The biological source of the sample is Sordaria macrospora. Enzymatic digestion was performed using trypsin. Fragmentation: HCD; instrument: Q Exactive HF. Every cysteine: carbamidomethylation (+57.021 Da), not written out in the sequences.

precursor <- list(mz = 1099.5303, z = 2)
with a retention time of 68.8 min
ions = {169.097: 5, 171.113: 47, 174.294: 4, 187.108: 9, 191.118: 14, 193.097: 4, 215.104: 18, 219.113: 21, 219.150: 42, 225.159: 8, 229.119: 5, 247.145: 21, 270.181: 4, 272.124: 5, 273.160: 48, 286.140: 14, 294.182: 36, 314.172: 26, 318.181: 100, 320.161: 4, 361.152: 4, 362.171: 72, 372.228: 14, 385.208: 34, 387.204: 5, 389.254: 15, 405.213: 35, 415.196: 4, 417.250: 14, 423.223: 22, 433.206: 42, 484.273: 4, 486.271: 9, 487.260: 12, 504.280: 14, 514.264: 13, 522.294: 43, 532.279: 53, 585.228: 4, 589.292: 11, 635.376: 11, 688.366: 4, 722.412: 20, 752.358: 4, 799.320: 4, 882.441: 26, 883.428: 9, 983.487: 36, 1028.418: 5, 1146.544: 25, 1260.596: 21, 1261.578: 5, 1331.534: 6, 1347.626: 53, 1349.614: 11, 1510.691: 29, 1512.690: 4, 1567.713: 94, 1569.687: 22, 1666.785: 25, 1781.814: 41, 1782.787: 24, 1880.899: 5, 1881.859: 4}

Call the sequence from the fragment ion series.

Given a precursor m/z of 1099.5303 and a charge of 2+, the neutral mass equals 2197.046 Da.

y series, read from the C-terminus, beginning at water plus a proton (19.018):
y2 294.182: +275.164 = a gap that could be F + K
y3 423.223: +129.041 = E
y4 522.294: +99.071 = V
y5 635.376: +113.082 = L/I
y6 722.412: +87.036 = S
y7 882.441: +160.029 = C(+57.02)
y8 983.487: +101.046 = T
y9 1146.544: +163.057 = Y
y10 1260.596: +114.052 = N
y11 1347.626: +87.030 = S
y12 1510.691: +163.065 = Y
y13 1567.713: +57.022 = G
y14 1666.785: +99.072 = V
y15 1781.814: +115.029 = D
Gap between the last y ion and the whole peptide (MH+): 416.24 = residues not identified by this step

b ladder (N-terminus first), start = proton (1.007):
b2 171.113: +170.106 = a gap that could be A + V, or G + L/I
b3 318.181: +147.068 = F
b4 417.250: +99.069 = V
b5 532.279: +115.029 = D
b 688.366: +156.087 = a gap that could be R, or G + V

So far the sequence reads [170.106 Da]FVDVGYSNYTCSLVE[275.164 Da], with masses in place of the unread parts. Each L may be isoleucine.

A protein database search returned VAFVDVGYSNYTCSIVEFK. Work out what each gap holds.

VA accounts for the 170.106 gap (calc. 170.106).
FK accounts for the 275.164 gap (calc. 275.163).
The whole peptide comes to 2197.040 Da, against 2197.046 measured.

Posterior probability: 0.99
What each peak is: 171.113 [b2]; 187.108 [int. VD-CO]; 191.118 [int. AF-CO]; 215.104 [int. VD]; 219.113 [int. AF]; 219.150 [int. FV-CO]; 229.119 [int. VE]; 247.145 [int. FV]; 272.124 [int. DVG]; 294.182 [y2]; 314.172 [int. VDV]; 318.181 [b3]; 320.161 [int. VGY]; 361.152 [int. CSI]; 362.171 [int. FVD]; 389.254 [a4]; 405.213 [y3-H2O]; 417.250 [b4]; 423.223 [y3]; 433.206 [int. AFVD]; 504.280 [y4-H2O]; 514.264 [b5-H2O]; 522.294 [y4]; 532.279 [b5]; 635.376 [y5]; 688.366 [b7]; 722.412 [y6]; 882.441 [y7]; 983.487 [y8]; 1146.544 [y9]; 1260.596 [y10]; 1347.626 [y11]; 1510.691 [y12]; 1567.713 [y13]; 1666.785 [y14]; 1781.814 [y15]